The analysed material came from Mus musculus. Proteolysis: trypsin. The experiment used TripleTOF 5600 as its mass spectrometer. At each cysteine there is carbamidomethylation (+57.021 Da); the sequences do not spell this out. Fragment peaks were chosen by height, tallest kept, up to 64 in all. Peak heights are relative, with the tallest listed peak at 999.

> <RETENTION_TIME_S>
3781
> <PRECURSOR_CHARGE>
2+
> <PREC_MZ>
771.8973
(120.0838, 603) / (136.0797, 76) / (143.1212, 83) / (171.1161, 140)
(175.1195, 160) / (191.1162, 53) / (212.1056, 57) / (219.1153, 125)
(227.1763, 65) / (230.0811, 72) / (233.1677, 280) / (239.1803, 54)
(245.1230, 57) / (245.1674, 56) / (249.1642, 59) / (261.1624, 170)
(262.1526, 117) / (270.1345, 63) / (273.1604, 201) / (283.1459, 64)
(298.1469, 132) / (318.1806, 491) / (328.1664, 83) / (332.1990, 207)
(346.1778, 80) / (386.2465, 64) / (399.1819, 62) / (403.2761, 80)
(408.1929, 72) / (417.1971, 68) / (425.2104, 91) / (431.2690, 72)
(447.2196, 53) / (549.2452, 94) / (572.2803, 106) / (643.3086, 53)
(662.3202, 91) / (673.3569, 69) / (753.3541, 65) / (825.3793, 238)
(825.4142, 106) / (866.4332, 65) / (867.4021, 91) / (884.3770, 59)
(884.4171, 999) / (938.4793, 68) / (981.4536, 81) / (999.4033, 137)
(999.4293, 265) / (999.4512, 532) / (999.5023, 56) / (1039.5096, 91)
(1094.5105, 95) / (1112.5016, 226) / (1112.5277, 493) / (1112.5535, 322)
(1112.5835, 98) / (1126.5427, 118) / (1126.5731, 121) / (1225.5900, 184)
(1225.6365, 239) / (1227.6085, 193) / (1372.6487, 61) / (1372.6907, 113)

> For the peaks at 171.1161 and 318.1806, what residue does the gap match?
The match is phenylalanine (F): gap 147.0645, residue mass 147.0684.

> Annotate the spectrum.
171.12: b2+
175.12: y1+
227.18: LL internal
245.12: y2-NH3+
262.15: y2+
318.18: b3+
328.17: PTF-H2O internal
332.20: AFL internal
346.18: PTF internal
408.19: y3-NH3+
425.21: y3+
431.27: b4+
572.28: y4+
753.35: y6-NH3+
867.40: y7-NH3+
884.42: y7+
981.45: y8-H2O+
999.45: y8+
1094.51: y9-H2O+
1112.53: y9+
1225.64: y10+
1372.69: y11+

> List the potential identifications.
1. VAFLLDNPTFYSR [99%]

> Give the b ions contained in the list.
b2, b3 and b4.